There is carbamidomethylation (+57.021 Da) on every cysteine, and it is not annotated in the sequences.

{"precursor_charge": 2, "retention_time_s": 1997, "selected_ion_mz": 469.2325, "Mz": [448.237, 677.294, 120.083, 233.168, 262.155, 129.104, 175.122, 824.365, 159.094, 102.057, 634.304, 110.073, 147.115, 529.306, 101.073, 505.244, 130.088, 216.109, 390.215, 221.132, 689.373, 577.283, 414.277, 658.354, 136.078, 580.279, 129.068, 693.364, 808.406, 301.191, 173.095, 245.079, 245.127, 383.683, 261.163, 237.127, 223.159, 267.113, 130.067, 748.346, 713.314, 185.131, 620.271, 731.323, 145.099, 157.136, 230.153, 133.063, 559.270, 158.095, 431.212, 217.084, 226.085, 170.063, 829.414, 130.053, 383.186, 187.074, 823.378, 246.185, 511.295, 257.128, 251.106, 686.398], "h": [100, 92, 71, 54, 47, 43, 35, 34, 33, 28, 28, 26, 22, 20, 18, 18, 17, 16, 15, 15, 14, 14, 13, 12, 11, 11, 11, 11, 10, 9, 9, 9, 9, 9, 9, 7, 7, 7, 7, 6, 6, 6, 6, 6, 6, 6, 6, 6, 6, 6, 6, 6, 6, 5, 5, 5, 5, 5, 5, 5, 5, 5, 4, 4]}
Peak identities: 101.073 (immonium Q), 120.083 (immonium F), 158.095 (y1-NH3), 175.122 (y1), 233.168 (a2), 245.127 (y2-NH3), 261.163 (b2), 262.155 (y2), 390.215 (y3), 505.244 (y4), 620.271 (y5), 677.294 (y6), 824.365 (y7)
Assignment: LFGDDQSR
Assignment confidence: 0.90
Elemental formula: C39H60N12O15
Share of listed intensity explained: 39%
Cleavages seen: 7 of 7
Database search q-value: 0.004
Species: Brochothrix thermosphacta
Order not shown by the fragments: none

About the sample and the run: Sample details: material: bacterial cells; medium: meat simulation medium; time: exponential growth phase. The peptides come from proteins digested with trypsin. Instrument: Q Exactive HF-X, HCD.